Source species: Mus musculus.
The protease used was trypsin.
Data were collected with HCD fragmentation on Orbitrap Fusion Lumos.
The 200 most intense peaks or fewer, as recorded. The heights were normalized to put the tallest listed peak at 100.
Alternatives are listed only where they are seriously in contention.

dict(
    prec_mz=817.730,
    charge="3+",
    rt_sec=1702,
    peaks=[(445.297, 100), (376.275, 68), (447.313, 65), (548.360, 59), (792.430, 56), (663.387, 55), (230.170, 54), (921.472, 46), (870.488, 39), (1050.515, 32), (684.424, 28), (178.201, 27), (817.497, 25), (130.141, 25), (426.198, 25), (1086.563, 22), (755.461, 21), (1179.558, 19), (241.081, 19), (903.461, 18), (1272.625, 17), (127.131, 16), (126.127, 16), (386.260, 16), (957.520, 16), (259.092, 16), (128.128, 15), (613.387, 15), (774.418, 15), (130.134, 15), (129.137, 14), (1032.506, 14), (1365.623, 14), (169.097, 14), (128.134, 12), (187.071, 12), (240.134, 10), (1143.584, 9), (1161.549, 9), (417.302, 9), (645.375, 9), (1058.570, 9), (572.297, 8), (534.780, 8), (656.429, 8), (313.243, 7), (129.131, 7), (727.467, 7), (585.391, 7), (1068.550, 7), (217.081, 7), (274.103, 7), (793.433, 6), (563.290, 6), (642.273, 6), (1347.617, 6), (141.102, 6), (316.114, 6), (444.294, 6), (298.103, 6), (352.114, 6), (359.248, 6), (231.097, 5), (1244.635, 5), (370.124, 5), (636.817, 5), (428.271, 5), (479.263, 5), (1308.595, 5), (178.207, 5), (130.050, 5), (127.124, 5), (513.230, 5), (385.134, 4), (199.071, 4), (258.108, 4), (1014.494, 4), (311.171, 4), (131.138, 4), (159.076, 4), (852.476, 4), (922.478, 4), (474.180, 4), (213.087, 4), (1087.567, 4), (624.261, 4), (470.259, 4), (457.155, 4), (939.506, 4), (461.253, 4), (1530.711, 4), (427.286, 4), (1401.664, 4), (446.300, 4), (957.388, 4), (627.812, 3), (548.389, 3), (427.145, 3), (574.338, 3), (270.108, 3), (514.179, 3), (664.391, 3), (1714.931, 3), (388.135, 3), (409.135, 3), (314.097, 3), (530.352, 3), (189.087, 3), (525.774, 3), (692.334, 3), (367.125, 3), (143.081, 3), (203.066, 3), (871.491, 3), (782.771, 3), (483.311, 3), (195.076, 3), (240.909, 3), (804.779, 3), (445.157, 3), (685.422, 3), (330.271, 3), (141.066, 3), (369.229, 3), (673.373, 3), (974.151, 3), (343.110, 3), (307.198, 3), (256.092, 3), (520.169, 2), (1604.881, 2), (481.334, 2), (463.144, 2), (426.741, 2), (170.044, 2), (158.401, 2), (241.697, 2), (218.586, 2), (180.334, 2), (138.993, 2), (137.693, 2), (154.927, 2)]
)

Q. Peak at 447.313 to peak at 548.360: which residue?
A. Gap 101.047: threonine (T), residue mass 101.048.

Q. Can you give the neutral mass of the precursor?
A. 2450.168 Da, where the mass equals 3 times (m/z − 1.00728).

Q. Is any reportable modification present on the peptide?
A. Yes, report a TMT 6/10/11-plex tag on K2 and a TMT 6/10/11-plex tag on K19.

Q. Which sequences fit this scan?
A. SK(tmt)PAAADSEGEEEEEDTAK(tmt) [very strong, 98%]

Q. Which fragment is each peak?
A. [(445.297, "b2"), (376.275, "y1"), (447.313, "y2"), (548.360, "y3"), (792.430, "y5"), (663.387, "y4"), (230.170, "whole tag"), (921.472, "y6"), (870.488, "b7"), (1050.515, "y7"), (684.424, "b5"), (130.141, "reporter ion"), (426.198, "internal PAAAD"), (1086.563, "b9"), (755.461, "b6"), (1179.558, "y8"), (241.081, "internal EE-H2O"), (903.461, "y6-H2O"), (1272.625, "b11"), (127.131, "reporter ion"), (126.127, "reporter ion"), (957.520, "b8"), (259.092, "internal EE"), (128.128, "reporter ion"), (613.387, "b4"), (774.418, "y5-H2O"), (130.134, "reporter ion"), (129.137, "reporter ion"), (1032.506, "y7-H2O"), (1365.623, "y10"), (169.097, "internal PA"), (128.134, "reporter ion"), (187.071, "internal AD"), (240.134, "internal PAA"), (1143.584, "b10"), (1161.549, "y8-H2O"), (417.302, "a2"), (645.375, "y4-H2O"), (1058.570, "a9"), (572.297, "b10++"), (534.780, "b9-H2O++"), (656.429, "a5"), (129.131, "reporter ion"), (727.467, "a6"), (585.391, "a4"), (1068.550, "b9-H2O"), (217.081, "internal SE"), (274.103, "internal ADS"), (793.433, "y5 M+1"), (563.290, "b10-H2O++"), (1347.617, "y10-H2O"), (141.102, "internal PA-CO"), (316.114, "internal EGE"), (298.103, "internal EGE-H2O"), (359.248, "y1-NH3"), (231.097, "internal EE-CO"), (1244.635, "a11"), (370.124, "internal EEE-H2O"), (636.817, "b11++"), (428.271, "b2-NH3"), (479.263, "b8++"), (1308.595, "y9"), (127.124, "reporter ion"), (513.230, "internal PAAADS"), (199.071, "internal SE-H2O"), (258.108, "internal AAD"), (311.171, "internal PAAA"), (131.138, "reporter ion"), (159.076, "internal AD-CO"), (852.476, "b7-H2O"), (922.478, "y6 M+1"), (1087.567, "b9 M+1"), (470.259, "b8-H2O++"), (939.506, "b8-H2O"), (1530.711, "b13"), (427.286, "b2-H2O"), (1401.664, "b12"), (446.300, "b2 M+1"), (627.812, "b11-H2O++"), (664.391, "y4 M+1"), (388.135, "internal EEE"), (530.352, "y3-H2O"), (189.087, "internal SE-CO"), (692.334, "b12-H2O++"), (143.081, "internal AA"), (203.066, "internal DS"), (871.491, "b7 M+1"), (445.157, "internal EGEE"), (685.422, "b5 M+1"), (369.229, "b6-H2O++"), (307.198, "b4++"), (256.092, "internal ADS-H2O"), (426.741, "b7-H2O++")]

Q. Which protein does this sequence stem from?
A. ATP-binding cassette sub-family F member 1 (Abcf1, Q6P542), residues 187 to 205.

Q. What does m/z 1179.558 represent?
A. Peak m/z 1179.558 -> y8: the last 8 residues (EEEEDTAK), charge 1+.

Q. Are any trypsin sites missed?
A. Missed sites: 0.